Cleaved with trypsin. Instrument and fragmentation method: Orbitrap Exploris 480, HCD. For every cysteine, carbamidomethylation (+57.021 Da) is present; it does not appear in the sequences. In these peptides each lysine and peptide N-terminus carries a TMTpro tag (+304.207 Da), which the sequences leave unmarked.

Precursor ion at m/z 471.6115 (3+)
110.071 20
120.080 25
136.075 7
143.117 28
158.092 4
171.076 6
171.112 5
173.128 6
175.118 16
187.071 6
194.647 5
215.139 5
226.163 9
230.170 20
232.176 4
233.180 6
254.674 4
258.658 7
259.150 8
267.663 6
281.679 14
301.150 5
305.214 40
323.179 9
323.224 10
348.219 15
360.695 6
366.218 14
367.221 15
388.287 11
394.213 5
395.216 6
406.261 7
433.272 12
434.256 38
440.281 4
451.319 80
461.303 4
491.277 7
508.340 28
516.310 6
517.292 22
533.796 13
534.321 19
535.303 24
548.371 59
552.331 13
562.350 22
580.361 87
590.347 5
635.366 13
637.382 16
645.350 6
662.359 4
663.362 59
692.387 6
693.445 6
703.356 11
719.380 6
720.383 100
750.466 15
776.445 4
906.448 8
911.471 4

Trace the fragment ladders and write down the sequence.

With m/z 471.6115 and charge 3+, the precursor has a neutral mass of 1411.813 Da.

The y ions, taken from the C-terminus, build up from water plus a proton (19.018):
y1 451.319: +432.301 = K(+304.21)
y2 580.361: +129.042 = E
y3 693.445: +113.084 = L/I
y4 750.466: +57.021 = G
What is left from the last y ion to MH+: 662.35 = residues left unassigned

b series read N-terminus first; origin at a proton (1.007):
b1 434.256: +433.249 = E with the terminal +304.21
b2 535.303: +101.047 = T
b3 663.362: +128.059 = Q
b4 720.383: +57.021 = G
Remainder from the last b ion to MH+ minus water: 674.43 = residues left unassigned

The sequence assigned to this spectrum is ETQGIEK, and its computed mass is 1411.817 Da. The ladders do not distinguish L from I.

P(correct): 0.99
Fragment ions:
- 143.12: internal GI-CO
- 171.11: internal GI
- 226.16: y1++
- 281.68: y2-H2O++
- 305.21: whole tag
- 367.22: y4-NH3++
- 406.26: a1
- 434.26: b1
- 451.32: y1
- 517.29: b2-H2O
- 535.30: b2
- 562.35: y2-H2O
- 580.36: y2
- 635.37: a3
- 645.35: b3-H2O
- 663.36: b3
- 692.39: a4
- 693.45: y3
- 703.36: b4-NH3
- 720.38: b4
- 750.47: y4